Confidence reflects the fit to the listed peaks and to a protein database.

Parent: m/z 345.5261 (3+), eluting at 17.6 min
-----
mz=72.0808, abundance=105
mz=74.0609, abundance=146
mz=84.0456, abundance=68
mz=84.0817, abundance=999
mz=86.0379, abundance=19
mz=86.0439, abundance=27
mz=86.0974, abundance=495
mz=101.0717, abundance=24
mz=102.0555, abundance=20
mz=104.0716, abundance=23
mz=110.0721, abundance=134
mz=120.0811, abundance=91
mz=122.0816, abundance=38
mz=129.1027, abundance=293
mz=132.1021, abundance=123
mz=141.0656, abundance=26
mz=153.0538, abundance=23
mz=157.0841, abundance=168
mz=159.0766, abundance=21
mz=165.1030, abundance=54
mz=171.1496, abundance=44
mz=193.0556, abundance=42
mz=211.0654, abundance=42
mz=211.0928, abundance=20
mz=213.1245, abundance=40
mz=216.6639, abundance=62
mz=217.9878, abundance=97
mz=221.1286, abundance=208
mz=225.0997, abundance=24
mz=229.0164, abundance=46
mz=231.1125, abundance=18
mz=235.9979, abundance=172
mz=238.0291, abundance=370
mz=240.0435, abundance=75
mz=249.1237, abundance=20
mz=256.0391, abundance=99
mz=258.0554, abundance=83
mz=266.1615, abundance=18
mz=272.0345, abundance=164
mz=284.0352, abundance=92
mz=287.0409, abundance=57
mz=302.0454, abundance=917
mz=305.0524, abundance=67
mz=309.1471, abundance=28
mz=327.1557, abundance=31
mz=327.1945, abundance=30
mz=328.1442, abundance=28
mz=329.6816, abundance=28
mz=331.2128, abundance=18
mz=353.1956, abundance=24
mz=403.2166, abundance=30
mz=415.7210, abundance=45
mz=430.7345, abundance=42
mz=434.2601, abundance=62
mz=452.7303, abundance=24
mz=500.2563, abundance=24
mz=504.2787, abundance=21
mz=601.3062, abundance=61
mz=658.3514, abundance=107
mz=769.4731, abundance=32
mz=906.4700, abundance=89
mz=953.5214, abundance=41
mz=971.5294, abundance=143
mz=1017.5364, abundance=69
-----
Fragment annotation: 132.10 y1 +L, 434.26 y4 +KSS, 658.35 y6 +SH, 329.68 y6 2+, 403.22 y7 2+ +F, 906.47 y8 +T, 601.31 b5, 213.12 b2-NH3, 74.06 Imm-T, 84.08 Imm-K-NH3, 86.10 Imm-L/I, 110.07 Imm-H, 120.08 Imm-F
Peptide call: KTFSHKSSL (prob. 99%)
PTMs: none
Chemical formula: C46H75N13O14
Share of listed intensity explained: 36%
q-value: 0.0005
Order not shown by the fragments: S4-H5, K6-S8

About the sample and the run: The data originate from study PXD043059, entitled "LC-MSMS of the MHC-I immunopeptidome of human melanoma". Source organism: Homo sapiens. Sample details: extract: MHC class I immunoprecipitated peptides. The peptides were not produced by a protease digestion step. Instrument: orbitrap.